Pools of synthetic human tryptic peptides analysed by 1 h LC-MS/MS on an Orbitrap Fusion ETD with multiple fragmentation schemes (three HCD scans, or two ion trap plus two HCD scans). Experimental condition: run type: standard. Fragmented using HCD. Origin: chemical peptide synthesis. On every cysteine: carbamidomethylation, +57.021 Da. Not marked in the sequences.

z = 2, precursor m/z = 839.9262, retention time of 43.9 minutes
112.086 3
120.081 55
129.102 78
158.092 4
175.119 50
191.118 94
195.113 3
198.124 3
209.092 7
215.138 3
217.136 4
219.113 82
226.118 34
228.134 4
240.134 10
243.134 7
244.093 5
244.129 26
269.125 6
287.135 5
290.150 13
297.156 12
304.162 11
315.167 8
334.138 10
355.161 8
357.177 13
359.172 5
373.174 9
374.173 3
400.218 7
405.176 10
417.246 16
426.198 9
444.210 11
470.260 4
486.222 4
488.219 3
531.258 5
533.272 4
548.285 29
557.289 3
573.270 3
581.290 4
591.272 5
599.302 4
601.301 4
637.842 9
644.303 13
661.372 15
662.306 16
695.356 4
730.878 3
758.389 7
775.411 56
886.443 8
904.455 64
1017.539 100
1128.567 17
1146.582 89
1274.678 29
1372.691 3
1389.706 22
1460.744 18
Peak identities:
- imm. R-NH3, 112.086
- imm. F, 120.081
- y1-NH3, 158.092
- y1, 175.119
- a2, 191.118
- int EL-CO, 215.138
- b2, 219.113
- int NI, 228.134
- int EL, 243.134
- int EN, 244.093
- int DK, 244.129
- y2-NH3, 287.135
- b3, 290.150
- y2, 304.162
- int ADK, 315.167
- int FAD, 334.138
- int DKE-H2O, 355.161
- int LEN, 357.177
- int NIM, 359.172
- int DKE, 373.174
- int MLE, 374.173
- y3-NH3, 400.218
- b4, 405.176
- y3, 417.246
- b8-NH3^2, 444.210
- int LENI, 470.260
- int ELEN, 486.222
- int ENIM, 488.219
- y4-NH3, 531.258
- b5, 533.272
- y4, 548.285
- y10^2, 637.842
- b6-H2O, 644.303
- y5, 661.372
- y11^2, 695.356
- y12^2, 730.878
- y6-NH3, 758.389
- y8, 1017.539
- y9-H2O, 1128.567
- y9, 1146.582
- y10, 1274.678
- y11, 1389.706
- y12, 1460.744
Top candidate: AFADKELENIMLER, probability 0.99
PTMs: none
Chemical formula: C73H119N19O24S
Neutral mass: 1677.838 Da
Residues whose order the peaks leave open: A1-F2, L7-N9